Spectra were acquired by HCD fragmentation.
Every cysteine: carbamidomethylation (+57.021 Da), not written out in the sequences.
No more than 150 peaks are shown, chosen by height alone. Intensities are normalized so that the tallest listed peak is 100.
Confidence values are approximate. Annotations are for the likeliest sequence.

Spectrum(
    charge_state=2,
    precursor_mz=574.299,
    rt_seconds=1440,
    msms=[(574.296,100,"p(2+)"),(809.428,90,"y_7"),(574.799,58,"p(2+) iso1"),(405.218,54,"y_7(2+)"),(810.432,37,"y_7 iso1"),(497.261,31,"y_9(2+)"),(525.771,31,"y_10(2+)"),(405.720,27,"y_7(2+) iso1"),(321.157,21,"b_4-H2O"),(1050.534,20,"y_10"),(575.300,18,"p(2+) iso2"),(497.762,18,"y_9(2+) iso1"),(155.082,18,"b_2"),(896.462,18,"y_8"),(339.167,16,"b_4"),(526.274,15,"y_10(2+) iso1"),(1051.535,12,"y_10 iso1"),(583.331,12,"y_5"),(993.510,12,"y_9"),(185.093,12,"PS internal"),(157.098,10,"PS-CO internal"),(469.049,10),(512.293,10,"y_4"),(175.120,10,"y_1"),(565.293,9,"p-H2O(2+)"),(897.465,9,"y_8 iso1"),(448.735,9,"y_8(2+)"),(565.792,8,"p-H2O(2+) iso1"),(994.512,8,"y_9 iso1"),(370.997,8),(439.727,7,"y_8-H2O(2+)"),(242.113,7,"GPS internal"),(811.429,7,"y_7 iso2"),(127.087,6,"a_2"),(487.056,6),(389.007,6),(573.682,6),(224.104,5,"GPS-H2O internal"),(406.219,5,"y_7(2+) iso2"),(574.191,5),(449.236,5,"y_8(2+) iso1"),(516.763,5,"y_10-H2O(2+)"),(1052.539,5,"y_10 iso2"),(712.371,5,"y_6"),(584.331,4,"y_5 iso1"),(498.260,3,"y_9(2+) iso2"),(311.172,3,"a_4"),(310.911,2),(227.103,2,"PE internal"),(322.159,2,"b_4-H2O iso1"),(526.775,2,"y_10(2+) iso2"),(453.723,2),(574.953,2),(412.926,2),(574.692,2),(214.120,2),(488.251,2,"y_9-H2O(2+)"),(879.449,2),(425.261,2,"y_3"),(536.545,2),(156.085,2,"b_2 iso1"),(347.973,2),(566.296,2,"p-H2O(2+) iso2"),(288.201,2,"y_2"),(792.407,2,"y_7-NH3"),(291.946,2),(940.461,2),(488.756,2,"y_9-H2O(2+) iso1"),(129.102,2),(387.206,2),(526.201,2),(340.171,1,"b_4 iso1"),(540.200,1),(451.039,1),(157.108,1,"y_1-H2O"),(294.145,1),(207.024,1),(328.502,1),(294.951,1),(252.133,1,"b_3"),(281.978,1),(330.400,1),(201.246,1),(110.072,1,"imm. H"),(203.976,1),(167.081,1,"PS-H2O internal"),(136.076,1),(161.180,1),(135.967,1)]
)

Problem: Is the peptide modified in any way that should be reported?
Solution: No, none.

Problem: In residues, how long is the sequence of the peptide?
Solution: 11 residues in total.

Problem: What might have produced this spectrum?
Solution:
  PGPSPEASHLR [99%]

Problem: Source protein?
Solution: Zinc finger protein 263 (ZNF263, O14978), residues 33 to 43.